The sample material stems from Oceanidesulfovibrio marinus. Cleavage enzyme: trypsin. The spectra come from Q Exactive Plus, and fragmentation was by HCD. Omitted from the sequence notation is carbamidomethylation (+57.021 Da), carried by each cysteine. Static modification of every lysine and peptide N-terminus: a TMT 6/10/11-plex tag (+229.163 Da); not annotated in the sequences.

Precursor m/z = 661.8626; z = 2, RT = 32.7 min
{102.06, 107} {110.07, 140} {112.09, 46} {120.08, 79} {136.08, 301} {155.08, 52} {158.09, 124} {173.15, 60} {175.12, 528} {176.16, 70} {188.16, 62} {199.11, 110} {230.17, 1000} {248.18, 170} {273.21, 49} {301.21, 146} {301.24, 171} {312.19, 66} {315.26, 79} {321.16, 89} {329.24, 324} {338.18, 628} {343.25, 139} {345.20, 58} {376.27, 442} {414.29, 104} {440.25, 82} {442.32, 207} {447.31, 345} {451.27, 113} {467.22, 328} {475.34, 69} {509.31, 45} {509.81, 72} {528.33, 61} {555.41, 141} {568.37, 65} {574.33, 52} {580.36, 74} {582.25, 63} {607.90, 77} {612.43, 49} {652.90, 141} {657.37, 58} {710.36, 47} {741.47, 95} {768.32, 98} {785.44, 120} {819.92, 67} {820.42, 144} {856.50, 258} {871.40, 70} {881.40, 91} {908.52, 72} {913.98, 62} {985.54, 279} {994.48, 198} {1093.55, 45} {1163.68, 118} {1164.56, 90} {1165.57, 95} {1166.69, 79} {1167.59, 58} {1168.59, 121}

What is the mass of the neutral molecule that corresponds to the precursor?
Taking the proton mass 1.00728 off the m/z and then multiplying by 2 gives 1321.711 Da.

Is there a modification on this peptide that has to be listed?
Negative.

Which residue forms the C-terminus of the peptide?
That is arginine (R).

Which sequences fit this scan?
VLLGEDEYR 0.99

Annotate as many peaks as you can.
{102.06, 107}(imm. E) {110.07, 140}(unknown) {112.09, 46}(imm. R-NH3) {120.08, 79}(unknown) {136.08, 301}(imm. Y) {155.08, 52}(unknown) {158.09, 124}(y1-NH3) {173.15, 60}(unknown) {175.12, 528}(y1) {176.16, 70}(unknown) {188.16, 62}(unknown) {199.11, 110}(unknown) {230.17, 1000}(whole tag) {248.18, 170}(unknown) {273.21, 49}(unknown) {301.21, 146}(unknown) {301.24, 171}(a1) {312.19, 66}(unknown) {315.26, 79}(unknown) {321.16, 89}(y2-NH3) {329.24, 324}(b1) {338.18, 628}(y2) {343.25, 139}(unknown) {345.20, 58}(unknown) {376.27, 442}(unknown) {414.29, 104}(unknown) {440.25, 82}(unknown) {442.32, 207}(b2) {447.31, 345}(unknown) {451.27, 113}(unknown) {467.22, 328}(y3) {475.34, 69}(unknown) {509.31, 45}(unknown) {509.81, 72}(unknown) {528.33, 61}(unknown) {555.41, 141}(b3) {568.37, 65}(unknown) {574.33, 52}(unknown) {580.36, 74}(unknown) {582.25, 63}(y4) {607.90, 77}(unknown) {612.43, 49}(b4) {652.90, 141}(unknown) {657.37, 58}(unknown) {710.36, 47}(unknown) {741.47, 95}(b5) {768.32, 98}(y6) {785.44, 120}(unknown) {819.92, 67}(unknown) {820.42, 144}(unknown) {856.50, 258}(b6) {871.40, 70}(unknown) {881.40, 91}(y7) {908.52, 72}(unknown) {913.98, 62}(unknown) {985.54, 279}(b7) {994.48, 198}(y8) {1093.55, 45}(unknown) {1163.68, 118}(unknown) {1164.56, 90}(unknown) {1165.57, 95}(unknown) {1166.69, 79}(unknown) {1167.59, 58}(unknown) {1168.59, 121}(unknown)

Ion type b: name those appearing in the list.
b1, b2, b3, b4, b5, b6 and b7.